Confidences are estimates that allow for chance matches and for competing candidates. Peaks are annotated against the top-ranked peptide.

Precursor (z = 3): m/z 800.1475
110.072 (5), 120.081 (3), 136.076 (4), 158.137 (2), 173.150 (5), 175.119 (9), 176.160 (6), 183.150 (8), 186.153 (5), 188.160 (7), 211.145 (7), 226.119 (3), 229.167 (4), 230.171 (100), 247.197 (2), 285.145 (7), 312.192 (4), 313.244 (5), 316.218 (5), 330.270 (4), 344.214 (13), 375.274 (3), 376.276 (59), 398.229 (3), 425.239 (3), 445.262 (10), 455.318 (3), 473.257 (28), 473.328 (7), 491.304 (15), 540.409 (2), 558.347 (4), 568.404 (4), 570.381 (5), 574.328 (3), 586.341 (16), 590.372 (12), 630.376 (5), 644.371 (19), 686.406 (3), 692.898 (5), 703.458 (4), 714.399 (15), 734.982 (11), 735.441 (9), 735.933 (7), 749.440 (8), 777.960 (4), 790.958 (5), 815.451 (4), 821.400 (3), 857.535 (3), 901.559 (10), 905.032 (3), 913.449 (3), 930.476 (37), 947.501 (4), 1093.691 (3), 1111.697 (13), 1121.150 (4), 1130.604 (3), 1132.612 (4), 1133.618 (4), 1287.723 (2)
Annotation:
376.28,y(1)+ +K[+229.1629]
491.30,y(2)+ +D
590.37,y(3)+ +V
703.46,y(4)+ +L
901.56,y(6)+ +TP
1111.70,y(8)+ +PI
734.98,y(9)++ +K[+229.1629]
344.21,b(1)+ +[+229.1629]-N
473.26,b(2)+ +E
586.34,b(3)+ +L
714.40,b(4)+ +Q
815.45,b(5)+ +T
930.48,b(6)+ +D
1287.72,b(7)+ +K[+229.1629]
644.37,b(7)++
692.90,b(8)++ +P
749.44,b(9)++ +I
905.03,b(12)++ +TPL
1093.69,y(8)-H2O+
913.45,b(6)-NH3+
790.96,b(10)-H2O++
316.22,a(1)+
445.26,a(2)+
558.35,a(3)+
686.41,a(4)+
183.15,int. PI-CO
211.15,int. PI
312.19,int. PIT
425.24,int. PLVD
455.32,int. K[+229.1629]P
568.40,int. K[+229.1629]PI
230.17,tag ion
Best candidate: [+229.1629]-NELQTDK[+229.1629]PITPLVDK[+229.1629]
ID confidence: 99%
Chemical formula: C99[13C]12H187N22[15N]3O32
Theoretical neutral mass: 2397.4088 Da
Error: +5.0 ppm
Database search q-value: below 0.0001
Protein: Damage-control phosphatase ARMT1 (Armt1, A6H630)
Residues whose order the peaks leave open: T10-P11

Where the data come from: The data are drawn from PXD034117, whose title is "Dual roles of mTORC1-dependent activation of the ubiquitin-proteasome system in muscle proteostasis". Sampled organism(s): Mus musculus. Sample conditions: material: skeletal muscle. Protease used: trypsin. Instrument used: Q Exactive HF.